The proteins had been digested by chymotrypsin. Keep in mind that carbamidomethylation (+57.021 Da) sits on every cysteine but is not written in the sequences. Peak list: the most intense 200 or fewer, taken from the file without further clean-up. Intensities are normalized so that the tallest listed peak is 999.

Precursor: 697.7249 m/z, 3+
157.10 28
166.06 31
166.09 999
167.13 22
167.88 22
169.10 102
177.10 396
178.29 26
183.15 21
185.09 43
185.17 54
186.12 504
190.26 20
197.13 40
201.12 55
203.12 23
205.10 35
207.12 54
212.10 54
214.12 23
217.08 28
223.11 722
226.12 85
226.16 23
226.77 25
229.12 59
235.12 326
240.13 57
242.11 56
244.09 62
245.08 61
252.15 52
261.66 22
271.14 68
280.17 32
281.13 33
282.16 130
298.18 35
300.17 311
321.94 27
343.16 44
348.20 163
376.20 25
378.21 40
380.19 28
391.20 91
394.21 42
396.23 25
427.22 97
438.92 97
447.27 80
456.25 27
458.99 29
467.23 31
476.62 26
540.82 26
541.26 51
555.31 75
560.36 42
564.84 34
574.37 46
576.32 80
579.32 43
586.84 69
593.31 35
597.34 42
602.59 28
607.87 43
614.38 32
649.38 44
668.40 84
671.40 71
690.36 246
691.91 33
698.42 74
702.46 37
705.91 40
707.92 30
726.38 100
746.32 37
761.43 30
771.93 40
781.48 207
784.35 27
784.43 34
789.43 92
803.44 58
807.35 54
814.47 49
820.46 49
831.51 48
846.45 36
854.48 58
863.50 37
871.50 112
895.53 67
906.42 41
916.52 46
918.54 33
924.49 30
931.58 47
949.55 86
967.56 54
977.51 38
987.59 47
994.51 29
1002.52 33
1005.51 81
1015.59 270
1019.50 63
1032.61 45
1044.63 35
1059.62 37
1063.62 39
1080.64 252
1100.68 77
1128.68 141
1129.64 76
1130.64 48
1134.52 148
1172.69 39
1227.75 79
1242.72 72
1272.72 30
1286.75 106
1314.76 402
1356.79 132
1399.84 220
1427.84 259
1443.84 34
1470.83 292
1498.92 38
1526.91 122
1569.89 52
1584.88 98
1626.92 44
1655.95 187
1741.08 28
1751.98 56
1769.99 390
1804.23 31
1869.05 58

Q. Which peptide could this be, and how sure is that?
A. GKNPSLEKLLPHIVENVGF - 0.99

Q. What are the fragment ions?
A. 157.10 = VG internal, 166.09 = y1, 169.10 = b2-NH3, 185.09 = PS internal, 186.12 = b2, 201.12 = SL internal, 205.10 = y2-H2O, 207.12 = PH-CO internal, 212.10 = NP internal, 214.12 = NV internal, 223.11 = y2, 229.12 = VE internal, 235.12 = PH internal, 244.09 = EN internal, 271.14 = NVG internal, 280.17 = PSL-H2O internal, 282.16 = b3-H2O, 298.18 = PSL internal, 300.17 = b3, 343.16 = VEN internal, 348.20 = LPH internal, 380.19 = b4-NH3, 427.22 = PSLE internal, 447.27 = PHIV internal, 456.25 = IVEN internal, 467.23 = b5-NH3, 540.82 = b10^2+, 555.31 = PSLEK internal, 576.32 = PHIVE internal, 579.32 = b6-H2O, 597.34 = b6, 668.40 = PSLEKL internal, 690.36 = PHIVEN internal, 705.91 = b13-NH3^2+, 726.38 = b7, 854.48 = b8, 949.55 = b9-H2O, 967.56 = b9, 994.51 = y9-NH3, 1063.62 = b10-NH3, 1080.64 = b10, 1286.75 = a12, 1314.76 = b12, 1399.84 = a13, 1427.84 = b13, 1498.92 = a14, 1526.91 = b14, 1655.95 = b15, 1751.98 = b16-H2O, 1769.99 = b16, 1869.05 = b17

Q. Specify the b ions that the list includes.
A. b2, b3, b6, b7, b8, b9, b10, b12, b13, b14, b15, b16 and b17.